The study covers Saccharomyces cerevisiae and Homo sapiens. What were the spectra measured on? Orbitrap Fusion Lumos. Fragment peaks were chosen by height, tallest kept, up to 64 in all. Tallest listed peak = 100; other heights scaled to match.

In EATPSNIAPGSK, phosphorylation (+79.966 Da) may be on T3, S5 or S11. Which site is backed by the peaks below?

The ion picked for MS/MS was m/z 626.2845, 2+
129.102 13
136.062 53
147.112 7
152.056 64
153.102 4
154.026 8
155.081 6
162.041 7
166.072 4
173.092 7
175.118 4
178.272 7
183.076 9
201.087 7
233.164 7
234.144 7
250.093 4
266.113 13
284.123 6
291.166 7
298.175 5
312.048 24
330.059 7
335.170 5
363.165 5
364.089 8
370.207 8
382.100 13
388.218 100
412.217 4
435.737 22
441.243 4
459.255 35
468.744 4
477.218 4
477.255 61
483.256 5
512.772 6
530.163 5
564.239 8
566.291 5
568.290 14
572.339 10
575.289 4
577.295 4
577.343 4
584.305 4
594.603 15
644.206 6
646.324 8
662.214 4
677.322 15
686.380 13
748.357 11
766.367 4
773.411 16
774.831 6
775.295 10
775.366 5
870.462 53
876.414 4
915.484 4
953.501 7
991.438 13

Take y9 2+ at 435.737, y8 at 773.411 and y9 at 870.462: this evidence fits T3 and not S5. The signal assigned to y4 at 388.218, y5 at 459.255 and y9 at 870.462 is compatible with T3 and not with S11. The answer is T3, corresponding to EAT[Phospho]PSNIAPGSK.

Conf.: secure, 99%
Ions assigned: y4 at 388.22 | y10-H3PO4 2+ at 477.26 | y9 at 870.46 | y5 at 459.26 | y9 2+ at 435.74 | y8 at 773.41 | y1-H2O at 129.10 | b3 at 382.10 | y7 at 686.38 | b7-H2O at 775.30 | y6 at 572.34 | b2-H2O at 183.08 | b3-H2O at 364.09 | y4-H2O at 370.21 | y2 at 234.14 | y1 at 147.11 | b2 at 201.09 | a2 at 173.09 | y10-H3PO4 at 953.50 | y3 at 291.17 | y11-H3PO4 2+ at 512.77 | int(PG) at 155.08 | b3-H3PO4 at 284.12 | int(PSNIA) at 483.26 | int(PSNI) at 412.22 | b6-H2O at 662.21 | prec-H3PO4 2+ at 577.30 | y5-H2O at 441.24 | b8-H3PO4 at 766.37